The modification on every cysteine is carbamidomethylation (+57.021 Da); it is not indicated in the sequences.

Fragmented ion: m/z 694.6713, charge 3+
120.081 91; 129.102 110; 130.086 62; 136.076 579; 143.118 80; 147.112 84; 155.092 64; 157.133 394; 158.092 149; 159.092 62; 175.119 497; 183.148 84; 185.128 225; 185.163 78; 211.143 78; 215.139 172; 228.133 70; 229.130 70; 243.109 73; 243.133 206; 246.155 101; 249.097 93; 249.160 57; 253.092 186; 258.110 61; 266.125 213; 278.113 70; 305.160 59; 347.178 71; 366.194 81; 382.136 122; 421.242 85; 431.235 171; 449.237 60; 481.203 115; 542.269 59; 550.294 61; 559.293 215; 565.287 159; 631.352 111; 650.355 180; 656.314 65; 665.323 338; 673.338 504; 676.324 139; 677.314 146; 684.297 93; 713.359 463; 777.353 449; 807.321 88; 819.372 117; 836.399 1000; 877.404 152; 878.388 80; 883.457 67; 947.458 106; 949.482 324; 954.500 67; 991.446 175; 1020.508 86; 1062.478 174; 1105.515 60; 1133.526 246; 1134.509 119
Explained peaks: 175.119 [y1+ +R] | 246.155 [y2+ +A] | 431.235 [y4+ +NA] | 559.293 [y5+ +Q] | 673.338 [y6+ +N] | 836.399 [y7+ +Y] | 949.482 [y8+ +I] | 185.128 [b2+ +AL] | 550.294 [b5+ +VEH] | 665.323 [b6+ +D] | 877.404 [b8+ +PD] | 991.446 [b9+ +N] | 1062.478 [b10+ +A] | 1133.526 [b11+ +A] | 158.092 [y1-NH3+] | 229.130 [y2-NH3+] | 542.269 [y5-NH3+] | 656.314 [y6-NH3+] | 819.372 [y7-NH3+] | 157.133 [a2+] | 243.109 [internal NQ] | 253.092 [internal HD] | 278.113 [internal YN] | 382.136 [internal EHD] | 481.203 [internal VEHD] | 136.076 [Imm-Y]
Peptide candidates:
#1 ALVEHDPDNAAIYNQNAAR - confident, 99%
Calculated mass: 2080.9926 Da
Error: -0.3 ppm
Explained intensity: 58%
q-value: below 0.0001
Organism: Proteus mirabilis
Precursor neutral mass: 2080.992 Da

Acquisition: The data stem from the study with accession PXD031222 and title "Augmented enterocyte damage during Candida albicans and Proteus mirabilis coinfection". Organisms in this study: Candida albicans and Proteus mirabilis HI4320. Sample details: strain: HI4320; medium: KBM cell culture medium; treatment: none (unconditioned medium); time: 5 h. For digestion, trypsin was used. Instrument of acquisition: Q Exactive HF.